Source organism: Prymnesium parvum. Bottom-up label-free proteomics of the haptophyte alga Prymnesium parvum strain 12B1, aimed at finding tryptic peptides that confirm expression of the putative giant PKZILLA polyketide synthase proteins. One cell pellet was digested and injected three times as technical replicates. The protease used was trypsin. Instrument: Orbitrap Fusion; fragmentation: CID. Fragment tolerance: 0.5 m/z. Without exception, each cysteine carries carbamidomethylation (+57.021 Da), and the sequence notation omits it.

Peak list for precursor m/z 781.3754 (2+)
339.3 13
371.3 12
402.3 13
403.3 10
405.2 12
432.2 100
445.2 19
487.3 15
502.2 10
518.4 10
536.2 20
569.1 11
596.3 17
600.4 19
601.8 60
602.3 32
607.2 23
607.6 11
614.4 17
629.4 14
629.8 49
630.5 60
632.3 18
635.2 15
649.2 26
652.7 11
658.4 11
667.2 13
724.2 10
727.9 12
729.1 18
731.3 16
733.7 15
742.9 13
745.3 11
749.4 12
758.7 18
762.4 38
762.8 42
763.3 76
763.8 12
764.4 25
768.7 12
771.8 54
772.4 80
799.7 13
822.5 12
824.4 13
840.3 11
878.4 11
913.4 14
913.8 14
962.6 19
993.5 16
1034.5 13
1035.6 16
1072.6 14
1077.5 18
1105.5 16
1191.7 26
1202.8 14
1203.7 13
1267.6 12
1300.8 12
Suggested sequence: AGELNDAELGM(+15.99)ANLK
Certainty: very strong, 99%
Next best: n/a
Elemental formula: C64H108N18O25S
Calculated mass: 1560.7454 Da
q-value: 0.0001
Stretches of unproven order: A1-L4, A7-E8, G10-M11, A12-K15
Fragment matches:
339.3 13 ?
371.3 12 b_4
402.3 13 ?
403.3 10 ?
405.2 12 ?
432.2 100 ?
445.2 19 y_4
487.3 15 ?
502.2 10 ?
518.4 10 ?
536.2 20 ?
569.1 11 ?
596.3 17 y_11 2+
600.4 19 b_6
601.8 60 ?
602.3 32 ?
607.2 23 ?
607.6 11 ?
614.4 17 ?
629.4 14 ?
629.8 49 ?
630.5 60 ?
632.3 18 y_6-NH3
635.2 15 ?
649.2 26 y_6
652.7 11 ?
658.4 11 ?
667.2 13 ?
724.2 10 ?
727.9 12 ?
729.1 18 ?
731.3 16 ?
733.7 15 ?
742.9 13 ?
745.3 11 ?
749.4 12 ?
758.7 18 ?
762.4 38 y_7
762.8 42 ?
763.3 76 ?
763.8 12 ?
764.4 25 ?
768.7 12 ?
771.8 54 ?
772.4 80 precursor-H2O 2+
799.7 13 ?
822.5 12 ?
824.4 13 ?
840.3 11 ?
878.4 11 ?
913.4 14 b_9
913.8 14 ?
962.6 19 y_9
993.5 16 ?
1034.5 13 ?
1035.6 16 ?
1072.6 14 ?
1077.5 18 y_10
1105.5 16 ?
1191.7 26 y_11
1202.8 14 ?
1203.7 13 ?
1267.6 12 ?
1300.8 12 ?